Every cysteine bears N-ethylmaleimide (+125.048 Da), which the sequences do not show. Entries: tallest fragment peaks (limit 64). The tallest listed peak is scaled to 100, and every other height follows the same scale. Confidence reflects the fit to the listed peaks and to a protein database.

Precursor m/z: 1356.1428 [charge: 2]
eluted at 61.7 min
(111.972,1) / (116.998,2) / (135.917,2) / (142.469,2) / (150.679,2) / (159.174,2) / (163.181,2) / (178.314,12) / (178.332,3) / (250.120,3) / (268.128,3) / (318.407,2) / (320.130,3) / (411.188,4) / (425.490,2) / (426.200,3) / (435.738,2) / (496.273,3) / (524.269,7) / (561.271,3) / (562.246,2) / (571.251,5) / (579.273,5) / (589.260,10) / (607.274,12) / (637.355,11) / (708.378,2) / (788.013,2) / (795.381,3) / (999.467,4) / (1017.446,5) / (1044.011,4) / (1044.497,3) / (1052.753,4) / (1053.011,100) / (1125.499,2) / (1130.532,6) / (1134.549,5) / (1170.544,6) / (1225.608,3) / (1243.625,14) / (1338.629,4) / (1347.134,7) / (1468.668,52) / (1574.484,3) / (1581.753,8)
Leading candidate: APTSSYPPSEILPSNGNGFSTTETTR
Estimated probability: 90%
PTMs: none
Chemical formula: C116H179N31O44
Share of listed intensity explained: 77%
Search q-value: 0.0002
Source protein: MFS monocarboxylate transporter (FGENESH: predicted gene_9.60, A0A0K3CIU9)
Location: 33-58
Measured neutral mass: 2710.271 Da
Interpreted peaks: 411.188 -> int PPSE; 426.200 -> b5-H2O; 524.269 -> int PPSEI; 589.260 -> b6-H2O; 607.274 -> b6; 637.355 -> int PPSEIL; 795.381 -> y7; 999.467 -> y9; 1017.446 -> b10; 1044.011 -> y20-H2O++; 1044.497 -> y20-NH3++; 1053.011 -> y20++; 1130.532 -> b11; 1134.549 -> y21++; 1170.544 -> y11; 1225.608 -> b12-H2O; 1243.625 -> b12; 1347.134 -> precursor-H2O++; 1468.668 -> y14; 1581.753 -> y15

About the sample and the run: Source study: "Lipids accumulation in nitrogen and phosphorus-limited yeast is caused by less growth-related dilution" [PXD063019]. Species listed for the study: Yarrowia lipolytica and Rhodotorula toruloides. The sample: strain: IFO0880; material: cells; method: label-free data-dependent acquisition, Orbitrap Fusion Lumos. The enzyme used for digestion was trypsin. Fragmentation: HCD.